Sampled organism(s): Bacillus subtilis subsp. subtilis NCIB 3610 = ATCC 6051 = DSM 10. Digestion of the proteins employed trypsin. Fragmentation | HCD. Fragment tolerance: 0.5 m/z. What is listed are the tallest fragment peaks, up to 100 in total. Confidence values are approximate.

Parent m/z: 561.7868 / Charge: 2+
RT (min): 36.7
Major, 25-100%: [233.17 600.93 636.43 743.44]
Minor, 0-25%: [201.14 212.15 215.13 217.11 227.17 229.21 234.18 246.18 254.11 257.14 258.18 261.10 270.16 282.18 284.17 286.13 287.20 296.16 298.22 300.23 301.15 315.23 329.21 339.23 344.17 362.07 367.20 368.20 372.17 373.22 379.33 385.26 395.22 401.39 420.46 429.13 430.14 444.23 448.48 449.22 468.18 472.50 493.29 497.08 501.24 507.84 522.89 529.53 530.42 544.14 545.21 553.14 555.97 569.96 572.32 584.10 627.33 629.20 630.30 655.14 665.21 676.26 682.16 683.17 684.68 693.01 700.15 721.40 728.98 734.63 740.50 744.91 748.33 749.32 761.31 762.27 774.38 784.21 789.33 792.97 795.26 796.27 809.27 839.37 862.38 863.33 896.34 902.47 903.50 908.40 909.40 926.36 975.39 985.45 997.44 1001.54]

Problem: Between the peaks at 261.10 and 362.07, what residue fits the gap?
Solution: A gap of 100.97 fits threonine (T), residue mass 101.05.

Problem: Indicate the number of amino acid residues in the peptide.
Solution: Residue count: 9.

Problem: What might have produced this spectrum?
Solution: {"M[Oxidation]ITMENIVR": "95%"}

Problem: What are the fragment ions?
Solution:
501.24  y4
630.30  y5
761.31  y6
862.38  y7
261.10  b2
362.07  b3
257.14  y2-NH3
344.17  b3-H2O
233.17  a2
762.27  y6 M+1
863.33  y7 M+1

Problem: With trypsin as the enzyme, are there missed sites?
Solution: There are none.

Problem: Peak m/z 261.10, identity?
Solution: m/z 261.10, ion b2, the first 2 residues (MI), charge 1+.